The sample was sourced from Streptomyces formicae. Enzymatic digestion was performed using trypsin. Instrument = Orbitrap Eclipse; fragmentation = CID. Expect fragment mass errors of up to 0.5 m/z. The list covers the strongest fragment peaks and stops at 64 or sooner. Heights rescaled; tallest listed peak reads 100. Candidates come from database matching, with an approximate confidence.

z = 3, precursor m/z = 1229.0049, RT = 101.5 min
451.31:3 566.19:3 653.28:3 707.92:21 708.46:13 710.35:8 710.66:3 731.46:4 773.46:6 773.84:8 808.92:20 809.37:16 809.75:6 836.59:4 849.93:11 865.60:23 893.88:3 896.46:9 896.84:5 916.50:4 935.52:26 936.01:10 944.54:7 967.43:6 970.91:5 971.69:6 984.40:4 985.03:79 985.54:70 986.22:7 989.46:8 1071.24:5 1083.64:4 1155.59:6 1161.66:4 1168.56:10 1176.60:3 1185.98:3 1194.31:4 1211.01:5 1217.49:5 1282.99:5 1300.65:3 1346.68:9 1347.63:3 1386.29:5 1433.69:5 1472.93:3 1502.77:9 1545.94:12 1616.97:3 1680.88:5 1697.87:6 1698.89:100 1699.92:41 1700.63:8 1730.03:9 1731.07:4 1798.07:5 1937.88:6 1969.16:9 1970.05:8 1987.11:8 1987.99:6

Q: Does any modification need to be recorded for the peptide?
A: Yes: a TMTpro tag on the N-terminus and a TMTpro tag on K31.

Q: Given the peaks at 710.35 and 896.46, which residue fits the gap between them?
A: The residue mass of tryptophan (W) is 186.08, which matches the gap of 186.11.

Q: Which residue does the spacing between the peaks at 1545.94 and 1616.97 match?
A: The difference is 71.03, which corresponds to alanine (A), residue mass 71.04.

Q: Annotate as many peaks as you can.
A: 451.31 = y1; 653.28 = y3; 710.35 = y4; 896.46 = y5; 967.43 = y6; 1217.49 = y8; 1346.68 = y9; 1502.77 = y11; 1698.89 = y13; 849.93 = y13^2; 1798.07 = y14; 731.46 = b4; 916.50 = b6; 1545.94 = b13; 1616.97 = b14; 808.92 = b14^2; 1730.03 = b15; 865.60 = b15^2; 944.54 = b17^2; 1987.11 = b18; 1680.88 = y13-18; 935.52 = b17-18^2; 1969.16 = b18-18; 985.03 = b18-18^2; 1386.29 = b26-18^2; 1347.63 = y9 iso1; 1699.92 = y13 iso1; 1731.07 = b15 iso1; 1970.05 = b18-18 iso1; 1987.99 = b18 iso1

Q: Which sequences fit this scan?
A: (tmtpro)-IVTLGQGSAETAIALGTVPVGVESYAWGSDK(tmtpro) (very high)

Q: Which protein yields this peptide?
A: Putative ABC transporter, periplasmic iron-siderophore binding protein (KY5_7488c, A0A291QLW3), residues 68 to 98.